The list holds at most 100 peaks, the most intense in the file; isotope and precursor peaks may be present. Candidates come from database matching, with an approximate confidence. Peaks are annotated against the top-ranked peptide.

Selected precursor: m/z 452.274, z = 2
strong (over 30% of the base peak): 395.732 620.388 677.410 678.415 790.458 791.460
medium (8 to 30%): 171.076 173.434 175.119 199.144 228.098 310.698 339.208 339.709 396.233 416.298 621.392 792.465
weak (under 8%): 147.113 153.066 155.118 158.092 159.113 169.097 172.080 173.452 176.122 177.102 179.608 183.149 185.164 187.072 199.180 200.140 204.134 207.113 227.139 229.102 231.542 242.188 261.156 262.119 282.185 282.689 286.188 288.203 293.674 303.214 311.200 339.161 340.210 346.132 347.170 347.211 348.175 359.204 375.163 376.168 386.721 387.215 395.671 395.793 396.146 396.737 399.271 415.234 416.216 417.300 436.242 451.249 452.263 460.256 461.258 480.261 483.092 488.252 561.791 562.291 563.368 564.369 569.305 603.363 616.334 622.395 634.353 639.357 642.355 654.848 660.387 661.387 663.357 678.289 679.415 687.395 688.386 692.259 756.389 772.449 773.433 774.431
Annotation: y1 +R 175.119, y2 +K 303.214, y3 +L 416.298, y4 +F 563.368, y4 2+ 282.185, y5 +G 620.388, y5 2+ 310.698, y6 +G 677.410, y6 2+ 339.208, y7 +P(ox) 790.458, y7 2+ 395.732, b2 +IP(ox) 227.139, b5 +GGF 488.252, y1-NH3 158.092, y2-NH3 286.188, y3-NH3 399.271, y5-NH3 603.363, y6-NH3 660.387, y7-NH3 773.433, y7-NH3 2+ 387.215, a2 199.144, a5 460.256, internal P(ox)G 171.076, internal P(ox)GG 228.098, internal LK 242.188, internal GGF 262.119, internal P(ox)GGF 375.163, internal P(ox)G 13C 172.080, y1 13C 176.122, internal P(ox)GG 13C 229.102, y4 2+ 13C 282.689, y5 2+ 13C 311.200, y6 2+ 13C 339.709, y6 2+ 13C2 340.210, internal P(ox)GGF 13C 376.168, y7 2+ 13C 396.233, y7 2+ 13C2 396.737, y3 13C 417.300, a5 13C 461.258, y4 13C 564.369, y5 13C 621.392, y5 13C2 622.395, y6-NH3 13C 661.387, y6 13C 678.415, y6 13C2 679.415, y7-NH3 13C 774.431, y7 13C 791.460, y7 13C2 792.465
Rank 1: IP(ox)GGFLKR
Confidence: 90%
Theoretical neutral mass: 902.5338 Da; Protein: Polyribonucleotide nucleotidyltransferase (pnp, Q18BI4); Protein positions: 73-80

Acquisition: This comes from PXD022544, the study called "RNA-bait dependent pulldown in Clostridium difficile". Organism: Clostridioides difficile 630. Experimental condition: strain: 630; material: cell lysate; extract: RNA-bait pull-down eluate (streptavidin beads). Proteolytic enzyme: trypsin. Instrument = Orbitrap Fusion; fragmentation = HCD.